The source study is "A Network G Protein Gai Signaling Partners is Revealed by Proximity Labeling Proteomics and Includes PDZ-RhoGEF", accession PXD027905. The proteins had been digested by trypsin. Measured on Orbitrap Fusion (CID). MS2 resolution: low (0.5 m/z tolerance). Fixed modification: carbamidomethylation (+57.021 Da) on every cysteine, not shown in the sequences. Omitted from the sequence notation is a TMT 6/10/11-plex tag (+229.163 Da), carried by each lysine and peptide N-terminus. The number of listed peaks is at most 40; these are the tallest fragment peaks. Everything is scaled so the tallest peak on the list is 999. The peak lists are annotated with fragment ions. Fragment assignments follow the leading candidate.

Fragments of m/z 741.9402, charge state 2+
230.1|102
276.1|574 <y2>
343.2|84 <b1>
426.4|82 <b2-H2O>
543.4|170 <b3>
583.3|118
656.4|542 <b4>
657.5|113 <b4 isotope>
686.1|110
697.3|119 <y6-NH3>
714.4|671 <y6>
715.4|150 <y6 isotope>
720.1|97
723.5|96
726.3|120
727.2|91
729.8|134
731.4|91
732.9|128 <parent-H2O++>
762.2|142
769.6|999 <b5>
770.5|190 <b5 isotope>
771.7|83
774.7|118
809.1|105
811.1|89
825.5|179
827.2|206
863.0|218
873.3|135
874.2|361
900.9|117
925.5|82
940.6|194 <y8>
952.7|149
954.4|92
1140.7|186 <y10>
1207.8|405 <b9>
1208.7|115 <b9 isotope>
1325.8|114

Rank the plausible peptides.
LTVLIPPEDTR
Reliability: 0.99

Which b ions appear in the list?
b1, b3, b4, b5 and b9.

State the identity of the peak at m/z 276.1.
Peak m/z 276.1 -> y2: the last 2 residues (TR), charge 1+.

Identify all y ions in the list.
y2, y6, y8 and y10.

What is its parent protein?
Kin of IRRE-like protein 1 (KIRREL1, Q96J84), residues 114 to 124.